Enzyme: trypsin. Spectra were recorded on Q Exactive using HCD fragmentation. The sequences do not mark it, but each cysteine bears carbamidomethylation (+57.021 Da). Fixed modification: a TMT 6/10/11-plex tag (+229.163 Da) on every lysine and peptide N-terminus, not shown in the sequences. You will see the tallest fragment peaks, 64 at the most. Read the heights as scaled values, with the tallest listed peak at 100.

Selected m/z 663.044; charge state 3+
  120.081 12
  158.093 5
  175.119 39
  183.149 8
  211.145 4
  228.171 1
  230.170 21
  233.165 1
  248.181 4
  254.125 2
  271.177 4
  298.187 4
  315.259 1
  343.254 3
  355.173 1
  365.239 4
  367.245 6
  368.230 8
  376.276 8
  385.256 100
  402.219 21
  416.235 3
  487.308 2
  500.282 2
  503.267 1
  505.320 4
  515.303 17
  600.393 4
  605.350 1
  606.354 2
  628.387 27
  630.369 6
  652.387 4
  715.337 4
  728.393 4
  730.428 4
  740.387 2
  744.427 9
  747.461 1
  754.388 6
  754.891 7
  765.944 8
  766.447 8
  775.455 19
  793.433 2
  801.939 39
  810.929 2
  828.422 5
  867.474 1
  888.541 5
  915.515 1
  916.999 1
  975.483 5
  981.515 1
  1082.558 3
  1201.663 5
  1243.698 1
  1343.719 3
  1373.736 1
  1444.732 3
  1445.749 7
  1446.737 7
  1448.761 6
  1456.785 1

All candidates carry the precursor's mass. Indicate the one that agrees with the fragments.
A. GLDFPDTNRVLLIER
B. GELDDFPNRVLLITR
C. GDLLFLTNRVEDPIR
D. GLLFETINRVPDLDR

(C)
Series b and y, matched ions: 3 for A, 2 for B, 12 for C and 1 for D.

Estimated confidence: confident
Assignments:
175.119	y1
385.256	y3
500.282	y4
728.393	y6
402.219	b2
515.303	b3
628.387	b4
775.455	b5
888.541	b6
630.369	b9++
744.427	b11++
801.939	b12++
158.093	y1-NH3
271.177	y2-NH3
367.245	y3-H2O
368.230	y3-NH3
867.474	y7-NH3
981.515	y8-NH3
1082.558	y9-NH3
793.433	b12-NH3++
487.308	a3
600.393	a4
747.461	a5
183.149	int PI-CO
211.145	int PI
120.081	immonium F
230.170	cleaved tag